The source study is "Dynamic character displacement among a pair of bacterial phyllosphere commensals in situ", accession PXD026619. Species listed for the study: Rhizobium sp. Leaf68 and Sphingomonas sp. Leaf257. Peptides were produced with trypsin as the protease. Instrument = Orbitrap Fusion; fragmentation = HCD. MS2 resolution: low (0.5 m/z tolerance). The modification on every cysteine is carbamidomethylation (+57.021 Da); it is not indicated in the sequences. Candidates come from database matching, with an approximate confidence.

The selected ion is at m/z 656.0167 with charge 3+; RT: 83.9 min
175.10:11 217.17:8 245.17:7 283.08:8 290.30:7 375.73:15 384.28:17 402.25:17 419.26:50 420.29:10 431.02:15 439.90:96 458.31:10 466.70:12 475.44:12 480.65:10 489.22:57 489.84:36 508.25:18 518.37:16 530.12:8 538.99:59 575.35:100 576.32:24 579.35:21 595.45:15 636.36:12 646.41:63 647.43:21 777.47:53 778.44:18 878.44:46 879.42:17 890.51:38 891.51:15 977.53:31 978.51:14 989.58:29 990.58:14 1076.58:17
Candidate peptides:
1. HGIAEAGNQVVLMAGVPFR [0.99]
Chemical formula: C87H140N26O24S
Monoisotopic mass: 1965.0255 Da
Share of listed intensity explained: 86%
Bonds covered: 13 of 18
Precursor neutral mass: 1965.028 Da
Ion assignments:
175.10,y1
375.73,b8(2+)
402.25,y3-17
419.26,y3
420.29,y3 M+1
439.90,b9(2+)
489.22,b10(2+)
508.25,b5
518.37,y4
538.99,b11(2+)
575.35,y5
576.32,y5 M+1
579.35,b6
595.45,b12(2+)
636.36,b7
646.41,y6
647.43,y6 M+1
777.47,y7
778.44,y7 M+1
878.44,b9
879.42,b9 M+1
890.51,y8
891.51,y8 M+1
977.53,b10
978.51,b10 M+1
989.58,y9
990.58,y9 M+1
1076.58,b11